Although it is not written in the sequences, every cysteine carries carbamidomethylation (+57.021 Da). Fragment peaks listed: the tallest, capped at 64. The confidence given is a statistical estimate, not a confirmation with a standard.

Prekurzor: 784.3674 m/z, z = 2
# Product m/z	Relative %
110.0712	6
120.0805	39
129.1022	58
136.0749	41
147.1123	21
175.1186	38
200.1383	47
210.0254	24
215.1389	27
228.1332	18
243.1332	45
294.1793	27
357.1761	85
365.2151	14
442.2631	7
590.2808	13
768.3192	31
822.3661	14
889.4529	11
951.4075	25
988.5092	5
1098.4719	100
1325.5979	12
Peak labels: 147.1123 is y_1 +K | 590.2808 is y_5 | 822.3661 is y_7 +TM | 951.4075 is y_8 +E | 1098.4719 is y_9 +F | 1325.5979 is y_11 +NI | 243.1332 is b_2 +LE | 357.1761 is b_3 +N | 129.1022 is y_1-H2O | 215.1389 is a_2 | 200.1383 is internal-NI-CO | 228.1332 is internal-NI | 120.0805 is immonium F
Peptide: LENIFETMGQEEK - secure, 99%
Modified residues: none | Chemical formula: C67H106N16O25S | Monoisotopic mass: 1566.7236 Da | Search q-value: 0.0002 | From protein: Translation initiation factor IF-2 (infB, Q88DV7) | Protein positions: 631-643 | Neutral mass: 1566.720 Da

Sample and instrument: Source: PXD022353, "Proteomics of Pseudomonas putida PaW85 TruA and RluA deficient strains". The sample was obtained from Pseudomonas putida KT2440. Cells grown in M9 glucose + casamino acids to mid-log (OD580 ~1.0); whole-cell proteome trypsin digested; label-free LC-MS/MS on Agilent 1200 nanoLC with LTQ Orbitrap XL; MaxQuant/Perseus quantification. Protease used: trypsin. Recorded on LTQ Orbitrap XL.